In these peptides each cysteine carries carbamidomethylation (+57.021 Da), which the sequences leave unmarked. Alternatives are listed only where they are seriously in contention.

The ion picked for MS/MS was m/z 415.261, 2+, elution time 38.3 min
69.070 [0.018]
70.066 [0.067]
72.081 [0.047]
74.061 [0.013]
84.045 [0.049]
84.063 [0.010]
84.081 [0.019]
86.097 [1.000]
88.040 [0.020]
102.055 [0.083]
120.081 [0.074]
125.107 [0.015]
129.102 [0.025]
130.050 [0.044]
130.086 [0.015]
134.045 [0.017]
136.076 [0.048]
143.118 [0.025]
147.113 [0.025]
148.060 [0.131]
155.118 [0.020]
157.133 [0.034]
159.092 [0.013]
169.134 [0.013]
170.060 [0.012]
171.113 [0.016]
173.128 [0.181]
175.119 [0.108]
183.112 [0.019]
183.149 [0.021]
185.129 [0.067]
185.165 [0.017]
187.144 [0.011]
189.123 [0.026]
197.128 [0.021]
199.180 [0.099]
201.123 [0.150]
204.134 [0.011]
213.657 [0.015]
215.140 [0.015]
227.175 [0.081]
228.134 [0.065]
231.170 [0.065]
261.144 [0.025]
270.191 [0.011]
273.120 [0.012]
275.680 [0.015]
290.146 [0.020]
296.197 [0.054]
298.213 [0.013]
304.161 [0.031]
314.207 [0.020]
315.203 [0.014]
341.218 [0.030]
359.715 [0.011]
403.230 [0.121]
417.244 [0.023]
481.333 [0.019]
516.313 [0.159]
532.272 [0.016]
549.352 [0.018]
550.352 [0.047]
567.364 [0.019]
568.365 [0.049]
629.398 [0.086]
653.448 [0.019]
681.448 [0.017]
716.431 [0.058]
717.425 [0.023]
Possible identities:
  LSILIDR 0.90
Modified residues: none | Calculated monoisotopic mass: 828.5069 Da | Share of listed intensity explained: 59% | Bonds covered: 6 of 6 | Observed mass: 828.507 Da | Order taken from the database: none
Peak labels: L/I immonium 86.097 | D immonium 88.040 | a2 173.128 | y1 175.119 | b2-18 183.112 | int. IL-28 199.180 | b2 201.123 | int. IL 227.175 | y2-17 273.120 | y2 290.146 | b3-18 296.197 | b3 314.207 | y5(2+) 315.203 | y3 403.230 | y4 516.313 | y5 629.398 | y6 716.431

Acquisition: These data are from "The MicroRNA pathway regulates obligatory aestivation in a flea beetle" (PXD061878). The sample was taken from Psylliodes chrysocephalus. The sample: material: whole body, adult females (pool of 4). Proteins were proteolysed with trypsin. How were the spectra acquired? On Q Exactive, using HCD.